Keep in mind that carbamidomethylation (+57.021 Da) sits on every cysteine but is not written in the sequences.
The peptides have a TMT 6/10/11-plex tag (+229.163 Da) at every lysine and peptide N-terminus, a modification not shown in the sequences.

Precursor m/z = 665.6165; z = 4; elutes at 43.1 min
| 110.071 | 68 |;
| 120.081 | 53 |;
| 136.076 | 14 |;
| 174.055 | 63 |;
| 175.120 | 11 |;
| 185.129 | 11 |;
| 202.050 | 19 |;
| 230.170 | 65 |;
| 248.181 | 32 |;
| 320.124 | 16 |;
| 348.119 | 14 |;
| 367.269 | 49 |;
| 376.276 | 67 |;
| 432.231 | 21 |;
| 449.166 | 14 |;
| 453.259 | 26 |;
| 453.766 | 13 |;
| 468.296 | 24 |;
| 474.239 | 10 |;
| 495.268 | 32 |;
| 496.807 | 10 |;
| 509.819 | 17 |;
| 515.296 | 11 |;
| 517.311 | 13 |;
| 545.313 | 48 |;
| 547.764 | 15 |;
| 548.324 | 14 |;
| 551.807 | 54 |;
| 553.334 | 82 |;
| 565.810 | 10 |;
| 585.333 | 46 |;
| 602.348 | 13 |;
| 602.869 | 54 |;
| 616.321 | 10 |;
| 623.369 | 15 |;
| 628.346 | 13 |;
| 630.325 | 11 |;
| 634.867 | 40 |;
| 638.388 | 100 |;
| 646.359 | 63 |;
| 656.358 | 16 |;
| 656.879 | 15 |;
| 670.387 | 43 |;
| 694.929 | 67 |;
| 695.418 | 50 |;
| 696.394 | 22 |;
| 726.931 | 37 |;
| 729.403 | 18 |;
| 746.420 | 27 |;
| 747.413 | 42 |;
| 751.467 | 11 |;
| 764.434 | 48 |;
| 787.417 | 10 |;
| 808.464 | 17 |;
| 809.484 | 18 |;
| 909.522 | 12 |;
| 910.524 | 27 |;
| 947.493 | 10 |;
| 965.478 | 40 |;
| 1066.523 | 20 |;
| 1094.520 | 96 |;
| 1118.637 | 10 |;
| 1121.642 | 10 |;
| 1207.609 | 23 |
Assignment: DSITTW(diox)EILAVSM(ox)SDKK 90%
Modifications: dioxidation on W6 and oxidation on M13; Formula: C108[13C]12H198N23[15N]3O38S; Precursor error: -1.0 ppm; From protein: Complement C3 (C3, P01024); Location: 797-813; Residues the ladder does not order: D1-S2, S12-M13, S14-D15
Fragment annotation: 230.170 is whole tag, 367.269 is y2 2+, 376.276 is y1, 432.231 is b2, 449.166 is internal TW(diox)E, 468.296 is y4 2+, 517.311 is a3, 545.313 is b3, 553.334 is y6-CH4SO 2+, 585.333 is y6 2+, 602.869 is y7-CH4SO 2+, 628.346 is b4-H2O, 634.867 is y7 2+, 638.388 is y8-CH4SO 2+, 646.359 is b4, 670.387 is y8 2+, 694.929 is y9-CH4SO 2+, 726.931 is y9 2+, 729.403 is b5-H2O, 747.413 is b5, 965.478 is b6, 1066.523 is a7, 1094.520 is b7, 1207.609 is b8

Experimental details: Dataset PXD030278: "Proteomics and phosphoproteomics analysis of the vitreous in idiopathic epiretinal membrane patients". This sample is of Homo sapiens origin. Conditions of this sample: material: vitreous humor. The digest was prepared with trypsin. Note that the data were acquired on Orbitrap Exploris 480 with HCD fragmentation.